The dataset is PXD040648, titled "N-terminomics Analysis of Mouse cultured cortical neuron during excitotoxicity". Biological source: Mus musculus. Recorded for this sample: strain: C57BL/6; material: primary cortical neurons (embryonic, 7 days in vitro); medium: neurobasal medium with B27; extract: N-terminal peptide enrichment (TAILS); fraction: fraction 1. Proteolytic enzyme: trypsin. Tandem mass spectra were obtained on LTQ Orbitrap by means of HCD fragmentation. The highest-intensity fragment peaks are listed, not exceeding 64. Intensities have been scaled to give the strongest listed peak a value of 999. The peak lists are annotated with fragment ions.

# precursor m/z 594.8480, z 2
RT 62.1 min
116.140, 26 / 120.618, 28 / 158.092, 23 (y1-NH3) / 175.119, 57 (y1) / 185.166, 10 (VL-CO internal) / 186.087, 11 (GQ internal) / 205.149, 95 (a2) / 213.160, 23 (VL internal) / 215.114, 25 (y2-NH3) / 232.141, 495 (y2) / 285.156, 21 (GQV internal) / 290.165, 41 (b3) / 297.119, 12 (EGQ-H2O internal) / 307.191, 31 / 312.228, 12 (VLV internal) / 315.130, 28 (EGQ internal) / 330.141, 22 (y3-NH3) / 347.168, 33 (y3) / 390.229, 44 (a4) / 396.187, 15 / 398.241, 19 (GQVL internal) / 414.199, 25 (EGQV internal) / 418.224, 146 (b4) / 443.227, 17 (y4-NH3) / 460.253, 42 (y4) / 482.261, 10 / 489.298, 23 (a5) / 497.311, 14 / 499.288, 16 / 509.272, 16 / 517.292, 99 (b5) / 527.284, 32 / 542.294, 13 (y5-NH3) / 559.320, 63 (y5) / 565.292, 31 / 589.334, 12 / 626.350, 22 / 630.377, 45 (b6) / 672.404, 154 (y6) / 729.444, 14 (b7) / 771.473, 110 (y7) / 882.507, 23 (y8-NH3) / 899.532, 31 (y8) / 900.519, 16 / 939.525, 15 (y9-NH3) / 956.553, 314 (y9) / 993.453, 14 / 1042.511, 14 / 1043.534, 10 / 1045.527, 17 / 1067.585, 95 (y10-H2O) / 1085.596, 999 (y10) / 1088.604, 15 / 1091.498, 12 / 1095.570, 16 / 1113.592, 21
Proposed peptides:
* (me2+4)-AEGQVLVLDGR (prob. 0.90)
PTMs: a deuterated dimethyl label on the N-terminus; Calculated monoisotopic mass: 1187.6812 Da; Precursor error: +0.2 ppm; Matched intensity: 89%; Backbone bonds with an ion: 10 of 10; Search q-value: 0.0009; Source protein: Large ribosomal subunit protein uL13 (Rpl13a, P19253)